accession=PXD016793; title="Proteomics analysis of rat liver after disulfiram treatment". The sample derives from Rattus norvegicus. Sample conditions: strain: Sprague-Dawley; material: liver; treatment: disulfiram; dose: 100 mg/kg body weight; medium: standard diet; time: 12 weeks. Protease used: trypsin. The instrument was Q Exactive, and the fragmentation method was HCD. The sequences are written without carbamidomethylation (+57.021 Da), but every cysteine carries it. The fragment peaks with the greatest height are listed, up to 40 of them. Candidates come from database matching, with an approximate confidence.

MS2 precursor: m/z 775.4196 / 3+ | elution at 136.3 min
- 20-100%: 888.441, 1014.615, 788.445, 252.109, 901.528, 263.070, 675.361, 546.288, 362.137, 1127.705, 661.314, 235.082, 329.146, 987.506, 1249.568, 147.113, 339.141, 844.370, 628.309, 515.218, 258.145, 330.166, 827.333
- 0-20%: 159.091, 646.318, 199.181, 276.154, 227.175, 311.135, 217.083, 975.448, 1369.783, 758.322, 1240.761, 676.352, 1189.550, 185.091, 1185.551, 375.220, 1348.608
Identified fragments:
mz,ion
675.361,y5
788.445,y6
901.528,y7
1014.615,y8
1127.705,y9
252.109,b2
339.141,b3
827.333,b7
235.082,b2-17
ID: NHSPDEFKELILILCNLIR, very high, 99%
PTMs: only the fixed ones
Molecular formula: C104H170N28O30S
Monoisotopic mass: 2323.2358 Da
Precursor error: +0.5 ppm
Backbone bonds with an ion: 8 of 18
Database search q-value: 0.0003
From protein: Enoyl-[acyl-carrier-protein] reductase, mitochondrial (Mecr, Q9Z311)
Residues: 318-336
Precursor neutral mass: 2323.237 Da
Residues whose order the peaks leave open: N1-H2, P4-F7, K8-L10, C15-R19
Further peaks fit a co-eluting peptide: SGTTWLSEIVDM[Oxidation]VLNDGNVEK, 3+, precursor 775.04. Ions: y1 147.113, y2 276.154, y5 546.288, b6 646.318, y6 661.314, y8 888.441, y9 987.506, y11 1249.568